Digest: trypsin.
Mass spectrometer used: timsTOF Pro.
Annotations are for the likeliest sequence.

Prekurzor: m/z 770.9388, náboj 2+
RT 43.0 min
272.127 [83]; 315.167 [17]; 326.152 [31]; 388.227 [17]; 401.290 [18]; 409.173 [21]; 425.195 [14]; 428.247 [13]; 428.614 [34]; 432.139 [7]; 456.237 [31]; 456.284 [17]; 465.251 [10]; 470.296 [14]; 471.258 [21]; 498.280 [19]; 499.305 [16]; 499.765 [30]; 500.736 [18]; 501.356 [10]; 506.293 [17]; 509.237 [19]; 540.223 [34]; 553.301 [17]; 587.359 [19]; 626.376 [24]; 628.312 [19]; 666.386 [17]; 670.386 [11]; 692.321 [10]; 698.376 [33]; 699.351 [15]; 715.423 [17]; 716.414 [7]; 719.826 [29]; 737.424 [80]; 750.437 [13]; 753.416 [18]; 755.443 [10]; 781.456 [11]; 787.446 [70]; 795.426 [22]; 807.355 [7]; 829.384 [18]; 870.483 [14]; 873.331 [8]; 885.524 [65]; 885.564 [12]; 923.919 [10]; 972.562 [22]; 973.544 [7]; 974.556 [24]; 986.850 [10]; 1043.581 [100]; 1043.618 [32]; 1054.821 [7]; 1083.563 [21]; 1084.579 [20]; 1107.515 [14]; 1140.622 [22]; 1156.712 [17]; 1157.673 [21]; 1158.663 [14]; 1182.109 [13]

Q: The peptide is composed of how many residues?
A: 15 residues long.

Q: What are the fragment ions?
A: 272.127 [b3+], 401.290 [y3+], 587.359 [y5+], 626.376 [y12-H2O++], 698.376 [y6-NH3+], 715.423 [y6+], 737.424 [b8-H2O+], 755.443 [b8+], 885.524 [y8+], 972.562 [y9+], 1043.581 [y10+], 1083.563 [b11+], 1140.622 [b12+]

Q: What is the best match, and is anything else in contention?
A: DGVLIASVAQEGLIR, probability 99%

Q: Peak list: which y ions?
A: y3, y5, y6, y8, y9 and y10.

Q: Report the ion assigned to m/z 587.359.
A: For m/z 587.359, the assignment is y5+: the last 5 residues (EGLIR), charge 1+.